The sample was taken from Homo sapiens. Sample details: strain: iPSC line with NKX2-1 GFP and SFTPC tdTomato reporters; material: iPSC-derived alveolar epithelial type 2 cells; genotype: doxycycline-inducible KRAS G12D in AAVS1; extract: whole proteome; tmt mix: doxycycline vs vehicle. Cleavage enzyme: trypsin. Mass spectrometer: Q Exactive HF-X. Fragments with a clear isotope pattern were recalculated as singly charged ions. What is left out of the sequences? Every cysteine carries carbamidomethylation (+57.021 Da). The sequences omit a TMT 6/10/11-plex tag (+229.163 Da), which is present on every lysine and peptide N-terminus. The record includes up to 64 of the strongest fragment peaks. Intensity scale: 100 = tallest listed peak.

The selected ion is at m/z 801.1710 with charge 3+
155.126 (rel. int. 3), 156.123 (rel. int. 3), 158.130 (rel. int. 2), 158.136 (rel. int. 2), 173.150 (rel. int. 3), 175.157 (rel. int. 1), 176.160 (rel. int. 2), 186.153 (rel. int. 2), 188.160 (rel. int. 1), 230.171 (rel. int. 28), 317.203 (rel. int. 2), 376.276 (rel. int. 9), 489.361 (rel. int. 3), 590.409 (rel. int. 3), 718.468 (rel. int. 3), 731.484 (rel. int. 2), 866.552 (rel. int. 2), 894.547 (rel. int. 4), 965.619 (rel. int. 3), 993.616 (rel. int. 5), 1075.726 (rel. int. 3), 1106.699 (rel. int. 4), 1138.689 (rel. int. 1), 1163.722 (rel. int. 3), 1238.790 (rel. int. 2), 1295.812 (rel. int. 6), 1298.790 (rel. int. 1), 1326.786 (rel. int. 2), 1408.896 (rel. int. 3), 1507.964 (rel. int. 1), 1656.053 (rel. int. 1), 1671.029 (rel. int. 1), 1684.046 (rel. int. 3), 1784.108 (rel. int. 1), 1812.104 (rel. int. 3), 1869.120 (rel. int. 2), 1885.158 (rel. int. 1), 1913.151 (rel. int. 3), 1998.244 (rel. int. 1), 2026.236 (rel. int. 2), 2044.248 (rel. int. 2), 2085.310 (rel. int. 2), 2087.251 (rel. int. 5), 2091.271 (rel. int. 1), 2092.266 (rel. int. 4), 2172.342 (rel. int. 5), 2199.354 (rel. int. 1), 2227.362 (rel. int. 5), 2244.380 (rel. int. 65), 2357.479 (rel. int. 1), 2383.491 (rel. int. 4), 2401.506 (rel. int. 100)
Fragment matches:
* 376.276 = y1
* 489.361 = y2
* 590.409 = y3
* 718.468 = y4
* 1075.726 = y5
* 1238.790 = y6
* 1295.812 = y7
* 1408.896 = y8
* 1507.964 = y9
* 1671.029 = y10
* 2085.310 = y12
* 317.203 = b1
* 731.484 = b3
* 894.547 = b4
* 993.616 = b5
* 1106.699 = b6
* 1163.722 = b7
* 1326.786 = b8
* 1684.046 = b9
* 1812.104 = b10
* 1913.151 = b11
* 2026.236 = b12
* 866.552 = a4
* 965.619 = a5
* 1298.790 = a8
* 1656.053 = a9
* 1784.108 = a10
* 1885.158 = a11
* 1998.244 = a12
* 2401.506 = parent
* 230.171 = intact tag
Hits: {"SGKYVLGYKQTLK": "secure"}
Modified residues: only the fixed ones
Monoisotopic mass: 2400.4916 Da
Precursor mass error: -0.2 ppm
Matched intensity: 64%
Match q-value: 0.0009
Organism: Homo sapiens
Precursor neutral mass: 2400.491 Da
Stretches of unproven order: G2-K3